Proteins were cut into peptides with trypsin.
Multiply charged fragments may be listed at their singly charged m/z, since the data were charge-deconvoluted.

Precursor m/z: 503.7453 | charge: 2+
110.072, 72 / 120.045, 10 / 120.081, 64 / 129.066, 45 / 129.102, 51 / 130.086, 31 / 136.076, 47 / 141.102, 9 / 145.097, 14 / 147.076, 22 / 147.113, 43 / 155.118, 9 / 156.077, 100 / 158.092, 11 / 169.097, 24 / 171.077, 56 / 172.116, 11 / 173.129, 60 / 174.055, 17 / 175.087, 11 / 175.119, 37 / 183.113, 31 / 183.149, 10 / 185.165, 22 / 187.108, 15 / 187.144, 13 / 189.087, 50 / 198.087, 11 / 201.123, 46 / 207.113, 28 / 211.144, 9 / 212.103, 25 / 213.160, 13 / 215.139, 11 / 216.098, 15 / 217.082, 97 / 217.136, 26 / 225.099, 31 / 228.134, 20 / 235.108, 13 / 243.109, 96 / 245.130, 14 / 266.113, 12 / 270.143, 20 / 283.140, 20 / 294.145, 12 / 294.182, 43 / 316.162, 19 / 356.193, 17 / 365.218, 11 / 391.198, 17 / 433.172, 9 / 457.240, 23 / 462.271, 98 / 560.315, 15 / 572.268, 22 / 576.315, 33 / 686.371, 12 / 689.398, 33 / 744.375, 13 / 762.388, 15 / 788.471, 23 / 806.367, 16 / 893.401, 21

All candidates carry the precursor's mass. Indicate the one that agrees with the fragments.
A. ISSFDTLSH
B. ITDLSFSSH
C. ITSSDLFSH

ISSFDTLSH, listed as A. Ion types: b and y; matched: 8 for A, 4 for B and 4 for C.

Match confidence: near certain
Matched peaks: y1 (156.077), y2 (243.109), y3 (356.193), y4 (457.240), y5 (572.268), y7 (806.367), y8 (893.401), b2 (201.123), y2-H2O (225.099), b2-H2O (183.113), b3-H2O (270.143), a2 (173.129), imm H (110.072), imm F (120.081)